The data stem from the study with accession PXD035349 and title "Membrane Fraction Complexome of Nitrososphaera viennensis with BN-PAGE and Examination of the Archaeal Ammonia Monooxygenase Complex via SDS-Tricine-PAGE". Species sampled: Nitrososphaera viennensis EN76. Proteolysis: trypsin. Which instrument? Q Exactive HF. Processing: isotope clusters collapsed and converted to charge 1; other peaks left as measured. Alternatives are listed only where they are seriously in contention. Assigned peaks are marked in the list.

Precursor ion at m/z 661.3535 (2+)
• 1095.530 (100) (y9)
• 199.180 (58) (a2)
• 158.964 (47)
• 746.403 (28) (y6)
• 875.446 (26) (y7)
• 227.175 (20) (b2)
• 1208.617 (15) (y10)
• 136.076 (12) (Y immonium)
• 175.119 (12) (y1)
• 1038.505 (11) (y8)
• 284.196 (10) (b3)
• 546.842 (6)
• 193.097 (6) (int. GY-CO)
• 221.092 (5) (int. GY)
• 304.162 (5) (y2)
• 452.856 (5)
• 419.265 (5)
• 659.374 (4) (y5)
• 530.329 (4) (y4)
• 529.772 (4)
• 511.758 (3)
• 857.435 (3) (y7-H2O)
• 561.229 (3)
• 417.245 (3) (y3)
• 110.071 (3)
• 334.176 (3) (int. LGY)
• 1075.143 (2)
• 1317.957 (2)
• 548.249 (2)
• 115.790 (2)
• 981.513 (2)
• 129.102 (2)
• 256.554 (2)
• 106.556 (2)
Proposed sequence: ILGYESEILER (high, 99%)
Chemical formula: C59H96N14O20
Theoretical neutral mass: 1320.6925 Da
Precursor error: -0.1 ppm
Source protein: Glycosyltransferase 2-like domain-containing protein (NVIE_016690, A0A060HRZ9)
Organism: Nitrososphaera viennensis
Order not fixed by the main ion series: none